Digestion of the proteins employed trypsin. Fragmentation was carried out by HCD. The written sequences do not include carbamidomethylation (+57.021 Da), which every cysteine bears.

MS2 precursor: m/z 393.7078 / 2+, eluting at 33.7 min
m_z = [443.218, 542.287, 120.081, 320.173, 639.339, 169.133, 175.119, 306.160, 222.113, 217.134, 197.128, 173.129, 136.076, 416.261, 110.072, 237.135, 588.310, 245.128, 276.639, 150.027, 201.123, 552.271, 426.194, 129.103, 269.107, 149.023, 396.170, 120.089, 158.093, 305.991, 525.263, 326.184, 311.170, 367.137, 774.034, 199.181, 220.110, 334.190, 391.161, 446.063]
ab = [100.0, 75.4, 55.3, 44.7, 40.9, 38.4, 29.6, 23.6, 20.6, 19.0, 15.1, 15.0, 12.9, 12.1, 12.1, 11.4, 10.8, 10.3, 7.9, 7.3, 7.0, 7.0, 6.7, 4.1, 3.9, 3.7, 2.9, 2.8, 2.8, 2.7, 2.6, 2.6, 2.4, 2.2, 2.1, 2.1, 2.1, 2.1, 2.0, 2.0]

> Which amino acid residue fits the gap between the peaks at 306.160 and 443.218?
The distance between the peaks is 137.058, which fits the residue mass of histidine (H), 137.059.

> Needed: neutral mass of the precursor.
It comes to 785.401 Da, via (m/z − 1.00728) × 2.

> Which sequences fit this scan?
FPVHMR (near certain)

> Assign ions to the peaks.
110.072 H immonium | 120.081 F immonium | 158.093 y1-NH3+ | 169.133 int PV-CO | 175.119 y1+ | 197.128 int PV | 217.134 a2+ | 237.135 int VH | 245.128 b2+ | 269.107 int HM | 306.160 y2+ | 320.173 y5++ | 326.184 b3-H2O+ | 334.190 int PVH | 426.194 y3-NH3+ | 443.218 y3+ | 525.263 y4-NH3+ | 542.287 y4+ | 639.339 y5+